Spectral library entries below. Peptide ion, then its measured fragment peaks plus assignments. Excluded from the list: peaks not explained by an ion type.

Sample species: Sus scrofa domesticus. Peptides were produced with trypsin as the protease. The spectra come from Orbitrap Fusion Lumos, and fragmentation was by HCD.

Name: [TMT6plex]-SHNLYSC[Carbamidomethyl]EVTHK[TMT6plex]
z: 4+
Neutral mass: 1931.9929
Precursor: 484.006
110.071/52 (immonium H)
133.043/7 (immonium C(cam))
136.076/28 (immonium Y)
227.634/26 (b2²⁺)
230.170/75 (whole tag)
239.113/6 (internal TH)
248.069/17 (internal SC[Carbamidomethyl])
257.171/30 (y2²⁺)
262.085/7 (internal C[Carbamidomethyl]E-CO)
284.655/100 (b3²⁺)
289.207/8 (a1)
290.080/14 (internal C[Carbamidomethyl]E)
307.694/11 (y3²⁺)
317.202/31 (b1)
341.197/29 (b4²⁺)
376.275/94 (y1)
377.112/18 (internal SC[Carbamidomethyl]E)
422.729/5 (b5²⁺)
426.266/24 (a2)
436.250/9 (b2-H2O)
454.260/89 (b2)
457.240/8 (b6-H2O²⁺)
466.245/5 (b6²⁺)
501.765/5 (y6²⁺)
513.334/55 (y2)
540.308/7 (a3)
545.281/8 (y7²⁺)
568.303/38 (b3)
614.381/54 (y3)
653.392/6 (a4)
681.387/9 (b4)
713.449/13 (y4)
842.491/6 (y5)
$$$$
Confidence: 0.99

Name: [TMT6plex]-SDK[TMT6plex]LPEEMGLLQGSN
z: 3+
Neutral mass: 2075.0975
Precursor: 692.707
133.061/17 (y1)
203.066/6 (y2-NH3)
220.092/6 (y2)
230.170/71 (whole tag)
259.103/5 (y3-H2O)
432.229/9 (b2)
451.789/19 (b4²⁺)
564.836/21 (b6²⁺)
629.358/56 (b7²⁺)
694.878/31 (b8²⁺)
714.385/4 (b9-H2O²⁺)
723.388/100 (b9²⁺)
779.930/16 (b10²⁺)
789.489/4 (b3)
902.570/7 (b4)
$$$$
Confidence: 0.99

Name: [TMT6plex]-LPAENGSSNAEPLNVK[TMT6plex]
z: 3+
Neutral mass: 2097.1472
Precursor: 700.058
230.170/100 (whole tag)
315.259/8 (a1)
325.187/5 (internal PLN)
343.254/23 (b1)
376.276/54 (y1)
475.344/29 (y2)
511.345/14 (b3)
589.387/18 (y3)
640.387/27 (b4)
702.472/8 (y4)
754.430/5 (b5)
799.524/22 (y5)
811.452/6 (b6)
$$$$
Confidence: 0.99

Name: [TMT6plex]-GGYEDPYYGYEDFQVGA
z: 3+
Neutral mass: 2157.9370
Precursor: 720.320
120.081/26 (immonium F)
136.075/38 (immonium Y)
147.076/4 (y2)
230.170/100 (whole tag)
344.213/6 (b2)
479.282/4 (a3)
507.276/8 (b3)
636.319/11 (b4)
751.346/59 (b5)
848.398/7 (b6)
983.467/9 (a7)
1011.462/14 (b7)
1231.546/4 (b9)
$$$$
Confidence: 0.99

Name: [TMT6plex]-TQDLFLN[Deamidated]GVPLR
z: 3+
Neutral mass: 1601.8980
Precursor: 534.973
120.081/31 (immonium F)
158.092/3 (y1-NH3)
175.119/14 (y1)
183.149/8 (internal PL-CO)
211.144/6 (internal PL)
230.170/37 (whole tag)
271.176/4 (y5²⁺)
331.218/5 (b1)
368.229/17 (y3-NH3)
385.256/14 (y3)
441.266/7 (b2-H2O)
459.277/6 (b2)
541.345/31 (y5)
546.309/3 (a3)
574.304/100 (b3)
639.346/6 (y6-NH3)
656.372/36 (y6)
659.392/7 (a4)
687.388/39 (b4)
769.456/12 (y7)
806.461/8 (a5)
834.456/16 (b5)
$$$$
Confidence: 0.99